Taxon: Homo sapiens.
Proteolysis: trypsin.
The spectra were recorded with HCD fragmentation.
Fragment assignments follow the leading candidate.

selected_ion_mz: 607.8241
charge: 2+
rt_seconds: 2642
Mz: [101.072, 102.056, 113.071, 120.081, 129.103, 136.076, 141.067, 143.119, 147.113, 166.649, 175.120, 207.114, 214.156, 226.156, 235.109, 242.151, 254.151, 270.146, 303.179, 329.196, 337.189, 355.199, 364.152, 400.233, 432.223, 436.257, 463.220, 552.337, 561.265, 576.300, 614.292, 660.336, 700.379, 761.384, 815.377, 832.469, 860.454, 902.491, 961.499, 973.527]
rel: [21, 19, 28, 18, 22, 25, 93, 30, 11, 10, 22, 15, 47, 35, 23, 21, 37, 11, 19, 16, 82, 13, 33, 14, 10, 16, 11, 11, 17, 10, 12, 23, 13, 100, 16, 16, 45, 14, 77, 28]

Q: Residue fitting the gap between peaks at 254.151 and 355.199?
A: The spacing of 101.048 matches threonine (T), whose residue mass is 101.048.

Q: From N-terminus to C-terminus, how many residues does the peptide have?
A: It contains 10 residues.

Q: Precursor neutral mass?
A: 1213.634 Da, from (m/z − 1.00728) × 2.

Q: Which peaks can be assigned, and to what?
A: 175.120 is y1, 303.179 is y2, 432.223 is y3, 561.265 is y4, 660.336 is y5, 761.384 is y6, 860.454 is y7, 961.499 is y8, 141.067 is b1, 254.151 is b2, 355.199 is b3, 337.189 is b3-H2O, 436.257 is b4-H2O, 113.071 is a1, 226.156 is a2, 101.072 is immonium Q, 102.056 is immonium E

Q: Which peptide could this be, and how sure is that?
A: [Carbamyl]-PITVTVEEQR
How sure: 99%